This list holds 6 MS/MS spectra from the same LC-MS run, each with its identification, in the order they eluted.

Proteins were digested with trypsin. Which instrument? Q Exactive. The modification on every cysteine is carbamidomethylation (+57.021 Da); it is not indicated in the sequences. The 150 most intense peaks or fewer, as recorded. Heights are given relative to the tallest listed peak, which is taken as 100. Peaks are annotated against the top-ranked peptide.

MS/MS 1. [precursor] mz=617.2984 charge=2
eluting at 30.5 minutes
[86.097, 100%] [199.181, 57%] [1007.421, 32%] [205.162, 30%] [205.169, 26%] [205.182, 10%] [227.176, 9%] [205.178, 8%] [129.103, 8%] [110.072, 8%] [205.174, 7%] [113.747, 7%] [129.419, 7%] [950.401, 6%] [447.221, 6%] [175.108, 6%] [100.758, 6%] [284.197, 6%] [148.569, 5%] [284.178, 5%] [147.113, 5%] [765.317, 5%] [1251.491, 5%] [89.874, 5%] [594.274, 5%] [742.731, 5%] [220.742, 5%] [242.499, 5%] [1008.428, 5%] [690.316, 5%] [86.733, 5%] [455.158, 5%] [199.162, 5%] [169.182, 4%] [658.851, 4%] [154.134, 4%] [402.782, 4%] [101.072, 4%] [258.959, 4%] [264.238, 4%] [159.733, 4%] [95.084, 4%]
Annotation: 86.097 (imm L/I), 199.181 (a2), 1007.421 (y10), 227.176 (b2), 129.103 (y1-H2O), 950.401 (y9), 447.221 (y4), 284.197 (b3), 147.113 (y1), 765.317 (y7), 1008.428 (y10 isotope)
Candidate peptides:
1) IIGANCASNDAK	good, 90%
Modifications: only the fixed ones | Precursor error: +0.3 ppm | Intensity explained: 53%

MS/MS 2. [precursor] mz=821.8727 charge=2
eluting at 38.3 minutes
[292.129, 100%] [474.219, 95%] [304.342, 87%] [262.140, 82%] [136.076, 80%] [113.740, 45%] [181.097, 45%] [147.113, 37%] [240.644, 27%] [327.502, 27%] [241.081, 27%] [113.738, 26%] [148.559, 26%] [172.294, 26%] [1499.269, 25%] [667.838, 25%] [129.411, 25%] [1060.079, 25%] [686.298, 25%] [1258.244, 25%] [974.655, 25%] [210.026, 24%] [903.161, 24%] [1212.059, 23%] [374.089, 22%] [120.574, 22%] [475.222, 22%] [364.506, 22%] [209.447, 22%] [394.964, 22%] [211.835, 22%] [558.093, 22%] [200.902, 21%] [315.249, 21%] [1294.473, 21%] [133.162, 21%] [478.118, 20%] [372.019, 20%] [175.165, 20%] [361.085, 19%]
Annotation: 292.129 (b2), 474.219 (y4), 262.140 (y2), 136.076 (imm Y), 147.113 (y1), 686.298 (y6), 475.222 (y4 isotope)
Candidate peptides:
1) YQVSVHENPDPDDK	good, 90%
Modifications: none | Precursor error: +2.3 ppm | Intensity explained: 33%

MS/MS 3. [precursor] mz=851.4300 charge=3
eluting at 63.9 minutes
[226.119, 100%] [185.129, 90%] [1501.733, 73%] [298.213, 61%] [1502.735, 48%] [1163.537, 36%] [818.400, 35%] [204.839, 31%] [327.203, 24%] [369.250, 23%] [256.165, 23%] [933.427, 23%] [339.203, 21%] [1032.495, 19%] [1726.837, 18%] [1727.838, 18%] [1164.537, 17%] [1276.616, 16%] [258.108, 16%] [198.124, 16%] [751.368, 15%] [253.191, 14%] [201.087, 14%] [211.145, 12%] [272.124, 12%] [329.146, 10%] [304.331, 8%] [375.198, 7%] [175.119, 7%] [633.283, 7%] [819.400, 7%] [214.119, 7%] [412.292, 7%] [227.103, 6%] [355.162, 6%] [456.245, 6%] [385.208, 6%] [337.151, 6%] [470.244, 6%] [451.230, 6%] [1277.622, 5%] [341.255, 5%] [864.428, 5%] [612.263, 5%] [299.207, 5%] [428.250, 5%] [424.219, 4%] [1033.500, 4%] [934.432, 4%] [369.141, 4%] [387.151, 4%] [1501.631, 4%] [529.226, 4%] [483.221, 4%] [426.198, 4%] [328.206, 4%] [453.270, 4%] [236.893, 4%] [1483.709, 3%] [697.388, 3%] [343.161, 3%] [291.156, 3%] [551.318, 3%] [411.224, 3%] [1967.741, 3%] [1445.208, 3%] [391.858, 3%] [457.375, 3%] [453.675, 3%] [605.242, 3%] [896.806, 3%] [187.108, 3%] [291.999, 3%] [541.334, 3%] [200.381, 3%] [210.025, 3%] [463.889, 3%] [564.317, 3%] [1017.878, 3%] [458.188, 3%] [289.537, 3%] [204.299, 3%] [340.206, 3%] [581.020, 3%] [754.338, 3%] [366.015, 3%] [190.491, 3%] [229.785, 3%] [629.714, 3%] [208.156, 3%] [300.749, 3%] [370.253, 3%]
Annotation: 226.119 (internal PQ), 185.129 (b2), 1501.733 (y13), 298.213 (b3), 1502.735 (y13 isotope), 1163.537 (y10), 818.400 (y7), 369.250 (b4), 256.165 (internal LAA), 933.427 (y8), 339.203 (internal PQI), 1032.495 (y9), 1726.837 (y15), 1727.838 (y15 isotope), 1164.537 (y10 isotope), 1276.616 (y11), 258.108 (internal AEG), 198.124 (internal PQ-CO), 751.368 (y13++), 201.087 (internal AE), 272.124 (internal AAE), 329.146 (internal AAEG), 375.198 (y3), 175.119 (y1), 633.283 (y5), 819.400 (y7 isotope), 227.103 (internal EP), 355.162 (internal EPQ), 385.208 (internal LAAE), 337.151 (internal EPQ-H2O), 470.244 (internal PQIM), 451.230 (internal PQPQ), 1277.622 (y11 isotope), 341.255 (a4), 1033.500 (y9 isotope), 934.432 (y8 isotope), 387.151 (internal EGAE), 426.198 (internal AEPQ), 1483.709 (y13-H2O), 697.388 (b8), 551.318 (b6-H2O), 564.317 (internal PQPQI), 340.206 (internal PQI isotope), 370.253 (b4 isotope)
Candidate peptides:
1) ALLAAEGAEPQPQIMVDGKEEAER	firm, 99%
Modifications: none | Precursor error: +3.7 ppm | Intensity explained: 77%

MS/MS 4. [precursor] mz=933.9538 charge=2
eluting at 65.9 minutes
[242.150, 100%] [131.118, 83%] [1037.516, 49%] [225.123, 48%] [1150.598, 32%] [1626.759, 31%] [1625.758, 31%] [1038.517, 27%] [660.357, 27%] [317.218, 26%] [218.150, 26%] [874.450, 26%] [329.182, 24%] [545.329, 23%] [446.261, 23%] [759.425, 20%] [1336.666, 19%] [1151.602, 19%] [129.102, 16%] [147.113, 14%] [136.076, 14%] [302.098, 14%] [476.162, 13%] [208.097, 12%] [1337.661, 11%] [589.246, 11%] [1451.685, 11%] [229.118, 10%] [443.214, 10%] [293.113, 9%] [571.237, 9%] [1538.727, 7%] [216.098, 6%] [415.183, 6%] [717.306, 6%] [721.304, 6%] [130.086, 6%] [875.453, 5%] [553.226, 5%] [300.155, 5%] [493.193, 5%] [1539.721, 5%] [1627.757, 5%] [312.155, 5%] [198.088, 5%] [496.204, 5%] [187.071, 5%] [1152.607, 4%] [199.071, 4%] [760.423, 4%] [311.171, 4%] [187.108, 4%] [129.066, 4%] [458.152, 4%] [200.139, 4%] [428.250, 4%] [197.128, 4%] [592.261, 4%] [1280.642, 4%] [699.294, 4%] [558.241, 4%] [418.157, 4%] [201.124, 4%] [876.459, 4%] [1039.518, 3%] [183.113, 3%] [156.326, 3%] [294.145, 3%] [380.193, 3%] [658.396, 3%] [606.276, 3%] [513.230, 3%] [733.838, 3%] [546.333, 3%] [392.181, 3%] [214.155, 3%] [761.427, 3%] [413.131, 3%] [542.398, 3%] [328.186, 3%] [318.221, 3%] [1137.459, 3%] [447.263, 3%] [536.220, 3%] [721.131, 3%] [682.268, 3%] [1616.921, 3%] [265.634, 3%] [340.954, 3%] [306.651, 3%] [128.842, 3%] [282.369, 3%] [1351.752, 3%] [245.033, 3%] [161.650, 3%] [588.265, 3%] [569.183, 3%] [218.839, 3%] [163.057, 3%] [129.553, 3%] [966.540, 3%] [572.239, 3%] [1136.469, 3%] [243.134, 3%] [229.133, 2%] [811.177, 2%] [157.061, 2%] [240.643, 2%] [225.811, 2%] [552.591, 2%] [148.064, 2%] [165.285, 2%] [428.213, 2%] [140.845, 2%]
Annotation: 242.150 (b2), 1037.516 (y9), 225.123 (b2-NH3), 1150.598 (y10), 1626.759 (y15 isotope), 1625.758 (y15), 1038.517 (y9 isotope), 660.357 (y6), 317.218 (y3), 218.150 (y2), 874.450 (y8), 329.182 (b3), 545.329 (y5), 446.261 (y4), 759.425 (y7), 1336.666 (y12), 1151.602 (y10 isotope), 129.102 (y1-H2O), 147.113 (y1), 136.076 (imm Y), 302.098 (internal DGE), 1337.661 (y12 isotope), 1451.685 (y13), 229.118 (internal VE), 443.214 (internal VDVE), 571.237 (b6-NH3), 1538.727 (y14), 216.098 (internal QS), 415.183 (internal DGEI), 717.306 (b7), 130.086 (y1-NH3), 875.453 (y8 isotope), 300.155 (internal GEI), 493.193 (internal YDVD), 1539.721 (y14 isotope), 1627.757 (y15 2nd isotope), 312.155 (b3-NH3), 198.088 (internal QS-H2O), 187.071 (internal GE), 1152.607 (y10 2nd isotope), 760.423 (y7 isotope), 311.171 (b3-H2O), 200.139 (y2-H2O), 428.250 (y4-H2O), 699.294 (b7-H2O), 418.157 (internal QSSD), 201.124 (y2-NH3), 876.459 (y8 2nd isotope), 1039.518 (y9 2nd isotope), 513.230 (b5-H2O), 546.333 (y5 isotope), 392.181 (internal IYD), 214.155 (a2), 761.427 (y7 2nd isotope), 328.186 (internal VEV), 318.221 (y3 isotope), 447.263 (y4 isotope), 588.265 (b6), 572.239 (b6-NH3 isotope), 243.134 (internal EI)
Candidate peptides:
1) LQSSDGEIYDVDVEVAK	firm, 99%
Modifications: none | Precursor error: +1.9 ppm | Intensity explained: 74%

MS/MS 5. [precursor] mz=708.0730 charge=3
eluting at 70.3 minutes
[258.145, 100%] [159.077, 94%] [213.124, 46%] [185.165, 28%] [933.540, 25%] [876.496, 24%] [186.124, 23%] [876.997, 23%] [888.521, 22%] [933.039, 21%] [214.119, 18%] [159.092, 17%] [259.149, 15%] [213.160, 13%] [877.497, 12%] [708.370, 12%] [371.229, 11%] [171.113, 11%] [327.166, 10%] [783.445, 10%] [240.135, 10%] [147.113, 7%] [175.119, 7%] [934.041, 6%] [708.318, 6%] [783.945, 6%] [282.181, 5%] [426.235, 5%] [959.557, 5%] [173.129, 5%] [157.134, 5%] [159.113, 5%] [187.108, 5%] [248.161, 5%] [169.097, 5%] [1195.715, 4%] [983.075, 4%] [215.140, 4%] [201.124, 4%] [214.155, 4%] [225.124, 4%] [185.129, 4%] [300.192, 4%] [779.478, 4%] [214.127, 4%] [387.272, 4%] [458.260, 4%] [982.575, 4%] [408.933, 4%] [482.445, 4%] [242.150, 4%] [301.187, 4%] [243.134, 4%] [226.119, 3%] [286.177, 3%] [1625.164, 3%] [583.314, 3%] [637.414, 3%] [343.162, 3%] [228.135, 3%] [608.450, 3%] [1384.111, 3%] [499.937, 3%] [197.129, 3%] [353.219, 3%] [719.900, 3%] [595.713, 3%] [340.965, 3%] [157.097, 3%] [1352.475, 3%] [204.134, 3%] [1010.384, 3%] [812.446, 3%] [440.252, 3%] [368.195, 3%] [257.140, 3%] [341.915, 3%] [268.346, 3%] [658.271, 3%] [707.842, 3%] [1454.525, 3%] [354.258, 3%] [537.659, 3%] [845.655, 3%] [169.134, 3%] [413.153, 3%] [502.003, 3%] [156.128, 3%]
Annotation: 258.145 (b3), 159.077 (b2), 185.165 (internal VL-CO), 933.540 (y16++ isotope), 876.496 (y15++), 876.997 (y15++ isotope), 933.039 (y16++), 259.149 (b3 isotope), 213.160 (internal VL), 877.497 (y15++ 2nd isotope), 371.229 (b4), 171.113 (internal AV), 783.445 (y13++), 240.135 (b3-H2O), 147.113 (y1), 934.041 (y16++ 2nd isotope), 783.945 (y13++ isotope), 282.181 (internal VLS-H2O), 173.129 (internal LS-CO), 159.113 (internal SV-CO), 187.108 (internal SV), 248.161 (y2), 169.097 (internal SV-H2O), 983.075 (y17++ isotope), 201.124 (internal LS), 300.192 (internal VLS), 779.478 (y6), 458.260 (b5), 982.575 (y17++), 286.177 (internal SVV), 353.219 (b4-H2O), 440.252 (b5-H2O)
Candidate peptides:
1) SAVLSVVAFSPRERIVYTK	good, 90%
Modifications: none | Precursor error: +1.2 ppm | Intensity explained: 60%

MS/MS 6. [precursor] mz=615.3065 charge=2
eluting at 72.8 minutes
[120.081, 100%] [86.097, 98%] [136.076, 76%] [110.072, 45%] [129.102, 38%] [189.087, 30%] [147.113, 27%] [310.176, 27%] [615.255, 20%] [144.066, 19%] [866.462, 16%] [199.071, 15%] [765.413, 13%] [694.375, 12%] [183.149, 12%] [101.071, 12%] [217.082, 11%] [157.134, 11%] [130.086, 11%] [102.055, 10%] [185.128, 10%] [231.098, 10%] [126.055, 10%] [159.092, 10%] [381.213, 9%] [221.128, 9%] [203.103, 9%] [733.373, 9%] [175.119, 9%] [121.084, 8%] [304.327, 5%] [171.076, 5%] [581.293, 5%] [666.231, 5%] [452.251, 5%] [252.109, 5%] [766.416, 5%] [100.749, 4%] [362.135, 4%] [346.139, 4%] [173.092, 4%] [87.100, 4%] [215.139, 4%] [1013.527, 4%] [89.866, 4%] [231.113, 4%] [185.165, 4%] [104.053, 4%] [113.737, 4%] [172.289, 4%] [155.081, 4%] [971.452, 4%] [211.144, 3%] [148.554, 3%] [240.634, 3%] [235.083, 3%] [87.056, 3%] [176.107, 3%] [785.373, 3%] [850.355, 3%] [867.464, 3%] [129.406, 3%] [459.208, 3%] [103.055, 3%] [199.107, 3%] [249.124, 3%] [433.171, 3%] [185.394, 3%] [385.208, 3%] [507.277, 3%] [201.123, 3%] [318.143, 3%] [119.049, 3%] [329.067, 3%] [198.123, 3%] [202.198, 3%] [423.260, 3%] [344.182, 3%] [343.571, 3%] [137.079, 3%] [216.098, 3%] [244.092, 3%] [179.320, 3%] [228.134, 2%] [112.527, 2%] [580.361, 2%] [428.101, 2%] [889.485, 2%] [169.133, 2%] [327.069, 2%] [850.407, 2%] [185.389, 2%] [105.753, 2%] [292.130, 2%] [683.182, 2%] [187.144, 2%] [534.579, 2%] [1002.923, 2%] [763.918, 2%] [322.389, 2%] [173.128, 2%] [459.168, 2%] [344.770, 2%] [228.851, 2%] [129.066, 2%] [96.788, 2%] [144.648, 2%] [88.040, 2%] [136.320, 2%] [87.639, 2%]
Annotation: 120.081 (imm F), 86.097 (imm L/I), 136.076 (imm Y), 129.102 (y1-H2O), 189.087 (a2), 147.113 (y1), 310.176 (y2), 866.462 (y8), 199.071 (b2-H2O), 765.413 (y7), 694.375 (y6), 217.082 (b2), 157.134 (internal AL-CO), 130.086 (y1-NH3), 102.055 (imm E), 185.128 (internal AL), 381.213 (y3), 221.128 (internal TF-CO), 121.084 (imm F isotope), 581.293 (y5), 452.251 (y4), 766.416 (y7 isotope), 346.139 (b3-H2O), 173.092 (internal TA), 87.100 (imm L/I isotope), 1013.527 (y9), 231.113 (internal TF-H2O), 155.081 (internal TA-H2O), 867.464 (y8 isotope), 249.124 (internal TF), 385.208 (internal ALEA), 137.079 (imm Y isotope), 88.040 (a1)
Candidate peptides:
1) DTFTALEAAYK	firm, 99%
Modifications: none | Precursor error: +0.7 ppm | Intensity explained: 62%